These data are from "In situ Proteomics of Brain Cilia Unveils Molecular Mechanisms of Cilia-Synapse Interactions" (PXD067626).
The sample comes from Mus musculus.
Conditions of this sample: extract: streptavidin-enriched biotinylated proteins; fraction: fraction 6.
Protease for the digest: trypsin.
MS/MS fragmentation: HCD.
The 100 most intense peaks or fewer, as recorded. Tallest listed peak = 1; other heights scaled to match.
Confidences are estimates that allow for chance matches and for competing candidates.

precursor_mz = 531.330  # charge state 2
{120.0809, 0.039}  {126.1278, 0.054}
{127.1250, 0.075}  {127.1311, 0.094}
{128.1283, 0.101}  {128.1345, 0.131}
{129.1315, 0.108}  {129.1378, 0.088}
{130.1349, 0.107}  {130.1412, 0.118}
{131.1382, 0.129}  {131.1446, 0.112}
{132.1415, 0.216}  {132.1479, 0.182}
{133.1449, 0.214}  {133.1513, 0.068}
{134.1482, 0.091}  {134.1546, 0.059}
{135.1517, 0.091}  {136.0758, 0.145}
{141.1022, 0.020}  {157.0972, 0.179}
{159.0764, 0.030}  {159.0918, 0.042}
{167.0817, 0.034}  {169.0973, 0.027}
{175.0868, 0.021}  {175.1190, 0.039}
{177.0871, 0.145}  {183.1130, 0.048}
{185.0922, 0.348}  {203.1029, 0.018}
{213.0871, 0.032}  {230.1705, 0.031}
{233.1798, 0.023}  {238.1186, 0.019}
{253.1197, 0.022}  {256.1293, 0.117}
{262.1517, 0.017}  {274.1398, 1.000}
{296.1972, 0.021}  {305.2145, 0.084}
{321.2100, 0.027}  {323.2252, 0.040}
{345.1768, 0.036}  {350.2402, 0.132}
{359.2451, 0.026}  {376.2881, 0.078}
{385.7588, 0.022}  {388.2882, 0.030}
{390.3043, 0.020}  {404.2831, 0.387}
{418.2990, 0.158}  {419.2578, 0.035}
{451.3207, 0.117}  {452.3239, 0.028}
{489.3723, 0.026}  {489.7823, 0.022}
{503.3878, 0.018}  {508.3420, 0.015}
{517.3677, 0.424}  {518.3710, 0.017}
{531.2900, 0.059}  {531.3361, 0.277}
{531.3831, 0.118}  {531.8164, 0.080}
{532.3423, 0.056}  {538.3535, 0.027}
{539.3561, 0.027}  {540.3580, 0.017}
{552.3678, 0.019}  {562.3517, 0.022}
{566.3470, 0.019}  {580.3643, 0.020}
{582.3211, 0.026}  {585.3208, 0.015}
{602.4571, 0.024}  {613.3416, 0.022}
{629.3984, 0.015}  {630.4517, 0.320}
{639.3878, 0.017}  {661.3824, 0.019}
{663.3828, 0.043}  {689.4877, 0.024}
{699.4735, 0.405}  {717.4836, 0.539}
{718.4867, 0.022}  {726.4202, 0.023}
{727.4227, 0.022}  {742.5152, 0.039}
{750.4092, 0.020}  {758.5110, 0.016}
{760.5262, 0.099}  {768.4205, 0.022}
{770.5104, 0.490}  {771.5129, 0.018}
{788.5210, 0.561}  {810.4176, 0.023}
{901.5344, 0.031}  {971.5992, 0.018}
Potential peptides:
1) (+304.21)-VIISAPSA | 0.99
PTMs: a TMTpro tag on the N-terminus | Formula: C42[13C]7H85N9[15N]2O14 | Calculated mass: 1060.6453 Da | Explained intensity: 76% | Backbone bonds with an ion: 6 of 7 | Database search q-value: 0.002
Ions assigned: 126.1278 tag reporter; 127.1250 tag reporter; 127.1311 tag reporter; 128.1283 tag reporter; 128.1345 tag reporter; 129.1315 tag reporter; 129.1378 tag reporter; 130.1349 tag reporter; 130.1412 tag reporter; 131.1382 tag reporter; 131.1446 tag reporter; 132.1415 tag reporter; 132.1479 tag reporter; 133.1449 tag reporter; 133.1513 tag reporter; 134.1482 tag reporter; 134.1546 tag reporter; 135.1517 tag reporter; 141.1022 int AP-CO; 157.0972 int PS-CO; 159.0764 y2-H2O; 167.0817 int PS-H2O; 169.0973 int AP; 177.0871 y2; 185.0922 int PS; 256.1293 y3-H2O; 274.1398 y3; 305.2145 tag ion; 345.1768 y4; 376.2881 a1; 404.2831 b1; 489.3723 a2; 517.3677 b2; 518.3710 b2 13C; 602.4571 a3; 630.4517 b3; 689.4877 a4; 699.4735 b4-H2O; 717.4836 b4; 718.4867 b4 13C; 760.5262 a5; 770.5104 b5-H2O; 771.5129 b5-H2O 13C; 788.5210 b5